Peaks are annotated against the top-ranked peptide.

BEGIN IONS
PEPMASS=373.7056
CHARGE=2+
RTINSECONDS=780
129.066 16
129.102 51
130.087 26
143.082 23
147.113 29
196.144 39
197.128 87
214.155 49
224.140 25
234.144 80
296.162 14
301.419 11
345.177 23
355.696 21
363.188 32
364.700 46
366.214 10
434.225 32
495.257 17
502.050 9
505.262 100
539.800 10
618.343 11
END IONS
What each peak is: [(147.113, "y1+ +K"), (234.144, "y2+ +S"), (363.188, "y3+ +E"), (434.225, "y4+ +A"), (505.262, "y5+ +A"), (618.343, "y6+ +I"), (129.102, "y1-H2O+"), (130.087, "y1-NH3+"), (345.177, "y3-H2O+"), (224.140, "b2-H2O+"), (296.162, "b3-NH3+"), (366.214, "b4-H2O+"), (495.257, "b5-H2O+"), (214.155, "a2+"), (364.700, "prec-H2O++"), (143.082, "internal-AA")]
ID: QIAAESK - 0.99
Modifications: none | Elemental formula: C31H55N9O12 | Error: -0.5 ppm | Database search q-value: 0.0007 | From protein: Gastrula zinc finger protein xFG20-1-like isoform X2 (LOC113505463, A0A7E5WUL1) | Taxon: Trichoplusia ni | Order not fixed by the main ion series: none

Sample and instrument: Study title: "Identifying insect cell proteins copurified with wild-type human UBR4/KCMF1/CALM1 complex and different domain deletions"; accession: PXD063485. This sample is of Trichoplusia ni origin. Complexes overexpressed in High Five cells, purified by HisTrap and size-exclusion chromatography; in-solution urea denaturation, DTT/IAA, digestion with trypsin, LysC or AspN (semi-specific N-terminal search); Orbitrap Exploris 480. Sample conditions: strain: High Five cells; material: purified recombinant human UBR4/KCMF1/CALM1 complex with copurified insect proteins; extract: HisTrap affinity and size-exclusion purification. Cleavage enzyme: trypsin. The measurements used Orbitrap Exploris 480 as the mass spectrometer and HCD for fragmentation.